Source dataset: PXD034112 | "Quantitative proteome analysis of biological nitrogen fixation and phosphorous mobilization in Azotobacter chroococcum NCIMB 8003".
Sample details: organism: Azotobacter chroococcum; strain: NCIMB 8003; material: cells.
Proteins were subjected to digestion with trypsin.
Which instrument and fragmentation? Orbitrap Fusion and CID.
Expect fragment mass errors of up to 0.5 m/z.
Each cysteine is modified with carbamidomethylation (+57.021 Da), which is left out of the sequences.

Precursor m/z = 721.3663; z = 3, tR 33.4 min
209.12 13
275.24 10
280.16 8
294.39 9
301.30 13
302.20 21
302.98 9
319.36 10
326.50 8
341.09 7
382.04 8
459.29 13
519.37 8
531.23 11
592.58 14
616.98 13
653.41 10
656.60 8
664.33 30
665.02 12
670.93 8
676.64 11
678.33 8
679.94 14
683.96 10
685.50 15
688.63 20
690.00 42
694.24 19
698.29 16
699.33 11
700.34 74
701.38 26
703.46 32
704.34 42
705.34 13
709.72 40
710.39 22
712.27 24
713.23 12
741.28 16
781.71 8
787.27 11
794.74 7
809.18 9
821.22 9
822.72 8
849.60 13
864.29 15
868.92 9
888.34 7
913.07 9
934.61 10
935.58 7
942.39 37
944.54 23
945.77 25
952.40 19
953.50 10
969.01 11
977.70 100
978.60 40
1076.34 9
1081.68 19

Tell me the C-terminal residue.
K = lysine.

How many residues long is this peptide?
Peptide length = 19 residues.

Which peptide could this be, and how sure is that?
1) AHAGKLENIFETM(+15.99)GQDEKK [90%]
2) AHAGKLENIFESM(+15.99)GQEEKK [5%]
The evidence is split between these peptides.

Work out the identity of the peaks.
209.12: b2; 275.24: y2; 280.16: b3; 519.37: y4; 656.60: b12(2+); 704.34: y6; 705.34: y6+i; 822.72: b15(2+); 849.60: y14(2+); 934.61: b9; 935.58: b9+i; 942.39: y16(2+); 944.54: b17(2+); 952.40: y8; 953.50: y8+i; 977.70: y17(2+); 1081.68: b10 or y9

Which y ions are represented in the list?
y2, y4, y6, y8, y14, y16 and y17.

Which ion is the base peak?
m/z 977.70 is y17(2+): the last 17 residues (AGKLENIFETMGQDEKK), charge 2+.

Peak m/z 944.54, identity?
m/z 944.54 corresponds to b17(2+), i.e. the first 17 residues (AHAGKLENIFETMGQDE), charge 2+.